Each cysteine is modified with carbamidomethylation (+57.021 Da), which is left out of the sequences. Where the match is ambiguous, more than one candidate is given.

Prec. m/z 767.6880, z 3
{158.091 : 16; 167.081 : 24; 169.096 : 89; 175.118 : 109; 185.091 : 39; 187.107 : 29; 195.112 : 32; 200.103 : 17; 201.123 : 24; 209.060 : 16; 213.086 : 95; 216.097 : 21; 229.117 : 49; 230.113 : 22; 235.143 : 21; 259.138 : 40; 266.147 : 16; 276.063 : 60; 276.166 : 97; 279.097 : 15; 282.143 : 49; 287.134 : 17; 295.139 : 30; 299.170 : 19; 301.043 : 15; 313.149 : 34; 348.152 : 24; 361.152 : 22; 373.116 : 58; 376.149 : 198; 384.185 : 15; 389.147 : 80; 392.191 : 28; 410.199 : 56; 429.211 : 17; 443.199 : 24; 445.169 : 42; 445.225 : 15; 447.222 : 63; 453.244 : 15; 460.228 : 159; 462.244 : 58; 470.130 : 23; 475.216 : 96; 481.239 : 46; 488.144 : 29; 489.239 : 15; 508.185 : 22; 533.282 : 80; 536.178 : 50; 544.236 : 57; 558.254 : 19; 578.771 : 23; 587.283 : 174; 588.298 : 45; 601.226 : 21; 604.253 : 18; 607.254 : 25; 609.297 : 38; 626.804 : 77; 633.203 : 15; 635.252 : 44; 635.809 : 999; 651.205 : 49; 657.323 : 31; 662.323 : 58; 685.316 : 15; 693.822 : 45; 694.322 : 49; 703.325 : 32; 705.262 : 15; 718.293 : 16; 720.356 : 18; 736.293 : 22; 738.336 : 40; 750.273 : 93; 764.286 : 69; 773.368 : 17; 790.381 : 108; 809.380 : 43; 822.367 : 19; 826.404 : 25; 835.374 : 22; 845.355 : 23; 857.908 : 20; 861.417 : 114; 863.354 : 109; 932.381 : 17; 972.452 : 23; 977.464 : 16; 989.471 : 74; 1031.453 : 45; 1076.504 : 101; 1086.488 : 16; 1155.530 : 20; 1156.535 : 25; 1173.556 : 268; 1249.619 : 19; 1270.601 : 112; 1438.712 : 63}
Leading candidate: IDCPDYVPAPPSQAQEAWTR
P(correct): 99%
Next best: none found
Precursor mass error: -4.8 ppm
Backbone bonds with an ion: 16 of 19
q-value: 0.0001
Taxon: Nitrospira moscoviensis
Observed mass: 2300.042 Da
Residues whose order the peaks leave open: I1-D2, P4-D5, P8-A9
What each peak is: y1-NH3 158.09, int. PS-H2O 167.08, int. PA 169.10, y1 175.12, int. PS 185.09, int. PP 195.11, int. QA 200.10, a2 201.12, int. PD 213.09, int. SQ 216.10, b2 229.12, y2-NH3 259.14, int. PAP 266.15, int. DC 276.06, y2 276.17, int. DY 279.10, int. PPS 282.14, int. SQA 287.13, int. PSQ-H2O 295.14, int. PSQ 313.15, a3 361.15, int. DCP 373.12, int. PDY 376.15, int. PSQA 384.19, b3 389.15, int. PPSQ 410.20, y3 462.24, int. PDYV 475.22, int. PPSQA 481.24, int. DCPD 488.14, y4 533.28, int. CPDY 536.18, y10-NH3++ 578.77, y10++ 587.28, b5 601.23, int. PPSQAQ 609.30, y11-H2O++ 626.80, y11++ 635.81, y5 662.32, a6 736.29, b6 764.29, y6 790.38, b7-H2O 845.36, y7 861.42, b7 863.35, y8-NH3 972.45, y8 989.47, b9 1031.45, y9 1076.50, y10-NH3 1156.54, y10 1173.56, y11 1270.60, y13 1438.71

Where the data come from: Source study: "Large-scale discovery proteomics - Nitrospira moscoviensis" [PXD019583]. Species of origin: Nitrospira moscoviensis. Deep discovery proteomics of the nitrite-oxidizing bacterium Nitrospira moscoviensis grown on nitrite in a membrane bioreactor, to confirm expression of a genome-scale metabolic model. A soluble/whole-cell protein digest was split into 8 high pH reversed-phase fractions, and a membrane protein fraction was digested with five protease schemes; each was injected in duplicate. Sample conditions: run type: fraction series; strain: M-1; genome: NZ_CP011801.1; material: cells; medium: NOB mineral salts medium with nitrite; setting: membrane bioreactor, steady state; extract: soluble protein fraction, high pH reversed-phase fractionated; fraction: high pH fraction 4. Digested with trypsin. Spectra were acquired on Q Exactive.